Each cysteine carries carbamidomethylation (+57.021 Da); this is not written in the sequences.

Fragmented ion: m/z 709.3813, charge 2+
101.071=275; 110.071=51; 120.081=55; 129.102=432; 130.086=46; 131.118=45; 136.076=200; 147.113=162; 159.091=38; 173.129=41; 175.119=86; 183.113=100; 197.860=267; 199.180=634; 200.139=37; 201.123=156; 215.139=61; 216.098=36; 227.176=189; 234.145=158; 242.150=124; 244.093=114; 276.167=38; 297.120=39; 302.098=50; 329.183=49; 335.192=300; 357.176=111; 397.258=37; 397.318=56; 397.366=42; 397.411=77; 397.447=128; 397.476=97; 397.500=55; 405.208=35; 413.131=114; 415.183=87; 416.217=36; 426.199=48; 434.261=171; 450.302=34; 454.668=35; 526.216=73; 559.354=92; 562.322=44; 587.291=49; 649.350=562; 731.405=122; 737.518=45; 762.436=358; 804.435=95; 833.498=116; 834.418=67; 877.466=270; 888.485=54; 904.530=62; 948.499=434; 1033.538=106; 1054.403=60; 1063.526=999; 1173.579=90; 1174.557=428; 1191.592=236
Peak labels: 1063.526: y(10)+, 199.180: a(2)+, 649.350: y(6)+, 948.499: y(9)+, 129.102: y(1)-H2O+, 1174.557: y(11)-NH3+, 762.436: y(7)+, 335.192: y(3)+, 101.071: immonium Q, 877.466: y(8)+, 1191.592: y(11)+, 227.176: b(2)+, 434.261: y(4)+, 147.113: y(1)+, 234.145: y(2)+, 201.123: internal-LS, 242.150: internal-LQ, 244.093: internal-QD, 357.176: internal-LQD, 183.113: internal-LS-H2O, 1173.579: y(11)-H2O+, 415.183: internal-DADL, 302.098: internal-DAD, 587.291: y(11)-H2O++, 329.183: internal-LSQ, 130.086: y(1)-NH3+, 562.322: y(5)+, 173.129: internal-LS-CO, 416.217: internal-SQVT, 216.098: internal-SQ
Leading candidate: ILQDADLSQVTSK [confident]
Matched intensity: 72% | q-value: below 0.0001 | Protein: SWIB domain-containing protein (G4V889) | Protein positions: 16-28 | Species: Schistosoma mansoni | Neutral mass: 1416.748 Da | Order taken from the database: none

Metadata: Derived from Schistosoma mansoni. The sample: material: esophageal fragment of adult worm; time: adult, 45 days after mouse infection. The digesting enzyme was trypsin. Measurements were performed with Q Exactive HF as the instrument.